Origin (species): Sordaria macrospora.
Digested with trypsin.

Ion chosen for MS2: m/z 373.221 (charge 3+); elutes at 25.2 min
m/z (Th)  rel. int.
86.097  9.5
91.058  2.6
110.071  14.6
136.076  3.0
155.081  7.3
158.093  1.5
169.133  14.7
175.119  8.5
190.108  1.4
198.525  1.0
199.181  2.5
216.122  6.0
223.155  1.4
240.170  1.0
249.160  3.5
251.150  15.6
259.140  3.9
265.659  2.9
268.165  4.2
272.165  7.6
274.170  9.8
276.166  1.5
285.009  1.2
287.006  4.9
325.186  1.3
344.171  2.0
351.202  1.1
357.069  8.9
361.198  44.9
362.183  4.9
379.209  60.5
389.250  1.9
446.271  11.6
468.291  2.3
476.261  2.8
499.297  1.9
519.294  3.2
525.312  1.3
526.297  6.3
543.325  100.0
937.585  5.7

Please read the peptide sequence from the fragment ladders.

The precursor appears at m/z 373.221 with charge 3+; its neutral mass is 1116.641 Da.

y ladder (C-terminus first), start = water + proton (19.018):
y1 175.119: +156.101 = R
y2 276.166: +101.047 = T
y3 389.250: +113.084 = L/I
y4 446.271: +57.021 = G
y5 543.325: +97.054 = P
Beyond the last y ion, up to the whole peptide (MH+): 574.32 = an open gap

Here is the b series, read from the N-terminus and starting from a proton (1.007):
b2 251.150: +250.143 = a gap, perhaps H + L/I
b3 379.209: +128.059 = Q
b4 476.261: +97.052 = P

The complement of y 543.325 lies 99.07 from b 476.261: V

That gives [250.143 Da]QPVPGLTR; these steps do not settle the rest. Any L could be I.

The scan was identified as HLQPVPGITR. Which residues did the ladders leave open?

The gap of 250.143 is HL, calculated 250.143.
Whole peptide: calculated 1116.640 Da, measured 1116.641.

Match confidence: confident
Annotated peaks: {"86.097": "immonium L/I", "110.071": "immonium H", "155.081": "PG internal", "158.093": "y1-17", "175.119": "y1", "190.108": "b3^2+", "223.155": "a2", "251.150": "b2", "259.140": "y2-17", "268.165": "PGI internal", "272.165": "y5^2+", "276.166": "y2", "325.186": "QPV internal", "351.202": "PVPG internal", "361.198": "b3-18", "362.183": "b3-17", "379.209": "b3", "389.250": "y3", "446.271": "y4", "476.261": "b4", "525.312": "y5-18", "526.297": "y5-17", "543.325": "y5"}